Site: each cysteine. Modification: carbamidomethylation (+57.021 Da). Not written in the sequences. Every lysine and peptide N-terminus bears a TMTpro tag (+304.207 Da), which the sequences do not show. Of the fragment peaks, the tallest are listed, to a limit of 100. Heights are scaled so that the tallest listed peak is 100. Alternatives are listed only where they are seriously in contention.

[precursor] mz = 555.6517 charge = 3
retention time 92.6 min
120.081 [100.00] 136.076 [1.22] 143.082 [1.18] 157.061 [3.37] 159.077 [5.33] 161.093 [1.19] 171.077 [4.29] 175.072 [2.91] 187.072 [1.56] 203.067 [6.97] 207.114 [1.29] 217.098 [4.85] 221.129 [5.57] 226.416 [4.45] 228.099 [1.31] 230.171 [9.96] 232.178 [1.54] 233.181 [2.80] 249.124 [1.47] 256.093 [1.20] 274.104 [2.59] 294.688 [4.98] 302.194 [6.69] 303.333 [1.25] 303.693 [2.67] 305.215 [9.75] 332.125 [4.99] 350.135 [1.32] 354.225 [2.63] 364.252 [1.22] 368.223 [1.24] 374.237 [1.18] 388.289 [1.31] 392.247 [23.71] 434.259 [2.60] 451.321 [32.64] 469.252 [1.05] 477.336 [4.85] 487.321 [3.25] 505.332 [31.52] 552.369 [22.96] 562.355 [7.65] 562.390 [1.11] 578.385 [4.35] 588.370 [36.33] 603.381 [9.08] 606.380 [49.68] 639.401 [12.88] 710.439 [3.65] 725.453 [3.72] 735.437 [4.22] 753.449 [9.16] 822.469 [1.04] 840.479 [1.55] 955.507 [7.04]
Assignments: 451.321 y1, 552.369 y2, 639.401 y3, 710.439 y4, 392.247 b1, 505.332 b2, 606.380 b3, 753.449 b4, 840.479 b5, 955.507 b6, 487.321 b2-H2O, 588.370 b3-H2O, 735.437 b4-H2O, 822.469 b5-H2O, 364.252 a1, 477.336 a2, 578.385 a3, 725.453 a4, 159.077 int. AS, 175.072 int. SD-CO, 187.072 int. DA, 203.067 int. SD, 221.129 int. TF-CO, 249.124 int. TF, 256.093 int. SDA-H2O, 274.104 int. SDA, 332.125 int. FSD-H2O, 350.135 int. FSD, 120.081 imm(F), 305.215 cleaved tag
Candidate: SLTFSDASTK
P(correct): 0.99
Other contenders: none in contention
Modifications: only the fixed ones
Formula: C61[13C]14H123N13[15N]4O24
Explained intensity: 83%
Bond coverage: 9 of 9
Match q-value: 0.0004

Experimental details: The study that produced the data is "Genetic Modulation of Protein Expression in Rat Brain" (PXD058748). Taxonomy: Rattus norvegicus. Sample details: material: whole brain. For digestion, trypsin was used. For these measurements the instrument was Orbitrap Fusion and fragmentation was done by HCD.